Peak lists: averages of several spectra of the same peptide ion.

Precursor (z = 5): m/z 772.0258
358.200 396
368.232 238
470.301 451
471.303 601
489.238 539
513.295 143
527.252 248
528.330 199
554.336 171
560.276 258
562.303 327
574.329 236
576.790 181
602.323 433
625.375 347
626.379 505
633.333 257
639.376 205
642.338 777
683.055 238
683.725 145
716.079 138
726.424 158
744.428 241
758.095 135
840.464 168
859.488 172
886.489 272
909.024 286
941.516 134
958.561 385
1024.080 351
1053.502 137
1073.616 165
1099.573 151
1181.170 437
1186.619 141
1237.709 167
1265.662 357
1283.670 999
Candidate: LGKELALQSGLAHKGDVVVMVSGALVPSGTTNTASVHVL, highly likely, 90%
PTMs: none | Calculated monoisotopic mass: 3855.0928 Da | Share of listed intensity explained: 54% | Protein: Pyruvate kinase I (pykF, P0AD61)
Assignments:
mz,ion
368.232,y3+
554.336,y5+
625.375,y6+
633.333,y13-H2O++
639.376,b19+++
642.338,y13++
683.055,b20+++
716.079,b21+++
726.424,y7+
840.464,y8+
859.488,b17++
909.024,b18++
941.516,y9+
958.561,b19++
1024.080,b20++
1073.616,b21++
1099.573,y11+
1181.170,b24++
1186.619,y12+
1237.709,b25++
1265.662,y13-H2O+
1283.670,y13+

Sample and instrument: Sampled organism(s): Escherichia coli. The fragmentation method was HCD.